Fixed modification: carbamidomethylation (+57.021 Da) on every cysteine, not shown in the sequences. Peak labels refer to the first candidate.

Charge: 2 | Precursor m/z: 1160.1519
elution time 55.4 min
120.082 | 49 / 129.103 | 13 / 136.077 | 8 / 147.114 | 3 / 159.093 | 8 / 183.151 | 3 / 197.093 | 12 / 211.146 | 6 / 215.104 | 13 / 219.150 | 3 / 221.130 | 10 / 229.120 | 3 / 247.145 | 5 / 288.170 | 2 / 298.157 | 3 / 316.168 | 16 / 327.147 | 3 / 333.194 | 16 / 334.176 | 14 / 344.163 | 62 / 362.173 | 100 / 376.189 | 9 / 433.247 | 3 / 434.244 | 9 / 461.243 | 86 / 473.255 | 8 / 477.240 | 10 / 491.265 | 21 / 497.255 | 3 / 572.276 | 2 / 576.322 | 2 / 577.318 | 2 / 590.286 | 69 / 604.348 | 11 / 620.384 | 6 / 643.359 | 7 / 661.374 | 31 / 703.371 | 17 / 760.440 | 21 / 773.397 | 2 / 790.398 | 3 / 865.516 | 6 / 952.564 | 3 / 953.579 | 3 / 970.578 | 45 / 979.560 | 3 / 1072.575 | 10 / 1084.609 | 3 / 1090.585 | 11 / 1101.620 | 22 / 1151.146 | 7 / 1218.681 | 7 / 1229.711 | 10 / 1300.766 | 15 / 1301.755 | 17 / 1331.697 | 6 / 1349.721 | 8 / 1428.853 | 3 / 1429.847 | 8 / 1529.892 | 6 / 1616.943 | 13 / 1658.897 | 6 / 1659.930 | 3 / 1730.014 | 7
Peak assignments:
mz,ion
147.114,y1
333.194,y2
434.244,y3
491.265,y4
604.348,y5
661.374,y6
760.440,y7
970.578,y9
1101.620,y10
1229.711,y11
1300.766,y12
1428.853,y13
1529.892,y14
1616.943,y15
1730.014,y16
865.516,y16++
979.560,y18++
215.104,b2
362.173,b3
461.243,b4
590.286,b5
703.371,b6
790.398,b7
1090.585,b10
1218.681,b11
1349.721,b12
129.103,y1-H2O
316.168,y2-NH3
473.255,y4-H2O
643.359,y6-H2O
952.564,y9-H2O
197.093,b2-H2O
344.163,b3-H2O
572.276,b5-H2O
1072.575,b10-H2O
1331.697,b12-H2O
334.176,a3
433.247,a4
1151.146,p-H2O++
183.151,int. PI-CO
211.146,int. PI
219.150,int. FV-CO
229.120,int. VE
247.145,int. FV
376.189,int. FVE
477.240,int. TFVE
120.082,Imm-F
159.093,Imm-W
Peptide: [Acetyl]-ATFVELSTKAKMPIVGLGTWK, confident
Cleavages seen: 18 of 20
Source protein: Aldo-keto reductase family 1 member B10 (AKR1B10, O60218)
Precursor neutral mass: 2318.289 Da

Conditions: The sample under study is from Homo sapiens. The peptides result from digestion with trypsin. Fragmentation type: HCD.